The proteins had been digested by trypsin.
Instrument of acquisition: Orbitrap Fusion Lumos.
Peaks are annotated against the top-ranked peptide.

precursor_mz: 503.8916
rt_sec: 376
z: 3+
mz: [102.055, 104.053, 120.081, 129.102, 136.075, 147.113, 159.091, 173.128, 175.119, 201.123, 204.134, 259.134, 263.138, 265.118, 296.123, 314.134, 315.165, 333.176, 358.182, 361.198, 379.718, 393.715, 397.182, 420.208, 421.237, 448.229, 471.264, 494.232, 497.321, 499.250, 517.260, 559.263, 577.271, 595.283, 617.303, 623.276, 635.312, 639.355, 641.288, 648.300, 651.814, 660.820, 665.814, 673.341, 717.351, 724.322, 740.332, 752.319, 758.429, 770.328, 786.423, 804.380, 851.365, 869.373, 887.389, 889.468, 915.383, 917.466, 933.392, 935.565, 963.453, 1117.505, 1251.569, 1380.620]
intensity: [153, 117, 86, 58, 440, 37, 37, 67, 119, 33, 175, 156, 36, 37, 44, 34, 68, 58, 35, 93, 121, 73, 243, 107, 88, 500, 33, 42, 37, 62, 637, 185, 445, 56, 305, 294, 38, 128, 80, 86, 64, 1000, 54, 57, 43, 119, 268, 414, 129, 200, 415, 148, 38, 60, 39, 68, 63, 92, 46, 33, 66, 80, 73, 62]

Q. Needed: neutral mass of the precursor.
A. That works out to 1508.653 Da: (m/z − 1.00728) × 3.

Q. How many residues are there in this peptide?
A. Peptide length = 11 residues.

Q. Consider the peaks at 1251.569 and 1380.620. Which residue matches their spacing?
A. The gap comes to 129.051. The residue that fits is glutamate (E), residue mass 129.043.

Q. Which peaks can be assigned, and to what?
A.
175.119	y1
361.198	y2
448.229	y3
577.271	y4
740.332	y5
869.373	y6
1251.569	y9
1380.620	y10
641.288	b5
770.328	b6
933.392	b7
559.263	y4-H2O
851.365	y6-H2O
397.182	b3-H2O
494.232	b4-H2O
623.276	b5-H2O
752.319	b6-H2O
915.383	b7-H2O
102.055	a1
136.075	Y immonium
159.091	W immonium

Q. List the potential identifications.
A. EERPEEYESWR
Chance of being right: 99%

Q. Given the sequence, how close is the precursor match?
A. The error is -0.1 ppm, given a calculated m/z of 503.8917.